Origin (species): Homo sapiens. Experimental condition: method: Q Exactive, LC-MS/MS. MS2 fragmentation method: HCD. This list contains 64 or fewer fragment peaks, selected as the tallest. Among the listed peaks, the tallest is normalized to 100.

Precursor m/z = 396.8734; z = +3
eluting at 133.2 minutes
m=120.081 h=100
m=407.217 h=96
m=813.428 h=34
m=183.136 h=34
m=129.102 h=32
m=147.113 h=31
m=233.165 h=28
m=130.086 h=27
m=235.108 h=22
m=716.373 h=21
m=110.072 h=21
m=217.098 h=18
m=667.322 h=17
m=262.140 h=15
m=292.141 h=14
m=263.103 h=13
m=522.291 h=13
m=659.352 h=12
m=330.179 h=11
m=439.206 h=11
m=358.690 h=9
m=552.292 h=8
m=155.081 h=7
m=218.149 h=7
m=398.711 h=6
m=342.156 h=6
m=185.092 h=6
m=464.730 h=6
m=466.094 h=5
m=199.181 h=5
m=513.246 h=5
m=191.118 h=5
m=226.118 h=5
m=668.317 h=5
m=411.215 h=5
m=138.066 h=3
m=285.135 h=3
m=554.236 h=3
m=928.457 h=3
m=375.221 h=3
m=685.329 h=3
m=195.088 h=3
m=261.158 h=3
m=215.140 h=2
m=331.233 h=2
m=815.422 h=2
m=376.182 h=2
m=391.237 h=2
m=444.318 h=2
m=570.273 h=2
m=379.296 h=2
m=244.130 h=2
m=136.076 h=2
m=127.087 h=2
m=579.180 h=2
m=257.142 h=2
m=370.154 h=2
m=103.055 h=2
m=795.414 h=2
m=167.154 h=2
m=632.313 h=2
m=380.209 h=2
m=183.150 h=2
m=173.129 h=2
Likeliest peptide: IFDPGHFLDK 99%
Modified residues: none
Calculated mass: 1187.5975 Da
Source protein: Cytochrome P450 2C8 (CYP2C8, P10632)
Species: Homo sapiens
Measured neutral mass: 1187.598 Da
Order not fixed by the main ion series: I1-F2
Annotated peaks: 110.07 imm(H), 120.08 imm(F), 127.09 internal PG-28, 129.10 y1-18, 130.09 y1-17, 147.11 y1, 155.08 internal PG, 195.09 internal GH, 233.17 a2, 235.11 internal FD-28, 244.13 y2-18, 261.16 b2, 262.14 y2, 263.10 internal FD, 285.14 internal HF, 292.14 internal PGH, 330.18 y5(2+), 342.16 internal GHF, 358.69 y6(2+), 375.22 y3, 376.18 b3, 407.22 y7(2+), 439.21 internal PGHF, 464.73 y8(2+), 513.25 internal HFLD, 522.29 y4, 552.29 internal PGHFL, 659.35 y5, 667.32 b6, 716.37 y6, 795.41 y7-18, 813.43 y7, 928.46 y8